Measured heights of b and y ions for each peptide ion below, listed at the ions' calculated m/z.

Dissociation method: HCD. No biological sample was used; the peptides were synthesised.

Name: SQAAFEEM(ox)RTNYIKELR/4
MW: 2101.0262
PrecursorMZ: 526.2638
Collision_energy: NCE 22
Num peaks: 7
216.098 23 b2
287.135 5 b3
288.203 1 y2
533.272 2 y12^3
582.294 10 y13^3
605.973 22 y14^3
629.652 100 y15^3

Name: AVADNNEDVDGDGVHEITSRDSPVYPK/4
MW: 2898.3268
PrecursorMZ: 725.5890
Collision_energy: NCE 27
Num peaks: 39
147.113 4 y1
171.113 100 b2
242.150 19 b3
244.166 35 y2
357.177 9 b4
407.229 9 y3
471.220 4 b5
510.263 7 y13^3
524.775 2 y9^2
562.293 20 y15^3
575.299 5 y10^2
585.263 4 b6
600.636 2 y16^3
603.350 1 y5
619.643 17 y17^3
631.841 6 y11^2
657.985 36 y18^3
690.382 5 y6
691.008 20 y19^3
696.362 9 y12^2
729.350 46 y20^3
764.891 22 y13^2
772.364 27 y21^3
805.409 9 y7
810.379 21 y22^3
829.332 5 b8
831.709 2 b24^3
842.936 16 y15^2
848.393 23 y23^3
886.735 35 y24^3
900.450 6 y16^2
910.414 84 y25^3
928.961 35 y17^2
986.474 60 y18^2
1036.008 25 y19^2
1043.428 2 b10
1093.522 36 y20^2
1158.043 10 y21^2
1215.064 5 y22^2

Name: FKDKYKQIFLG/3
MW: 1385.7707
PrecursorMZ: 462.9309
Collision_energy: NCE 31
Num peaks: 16
189.123 45 y2
276.171 22 b2
336.192 3 y3
405.729 2 b6^2
469.758 17 b7^2
519.293 5 b4
526.300 69 b8^2
556.311 3 y9^2
577.334 17 y5
599.835 100 b9^2
620.358 4 y10^2
656.377 4 b10^2
682.356 7 b5
810.451 5 b6
938.509 6 b7
1051.594 5 b8

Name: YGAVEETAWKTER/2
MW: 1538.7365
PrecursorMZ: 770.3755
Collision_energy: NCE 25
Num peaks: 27
175.119 15 y1
221.092 19 b2
292.129 69 b3
304.162 7 y2
391.198 24 b4
405.209 29 y3
510.759 5 y8^2
520.240 15 b5
533.304 31 y4
575.280 18 y9^2
624.815 53 y10^2
649.283 12 b6
660.333 50 y11^2
688.844 40 y12^2
719.383 43 y5
750.330 10 b7
790.421 38 y6
821.368 13 b8
891.468 59 y7
1007.447 10 b9
1020.511 58 y8
1135.542 5 b10
1149.553 100 y9
1236.589 4 b11
1248.622 14 y10
1365.632 8 b12
1376.680 2 y12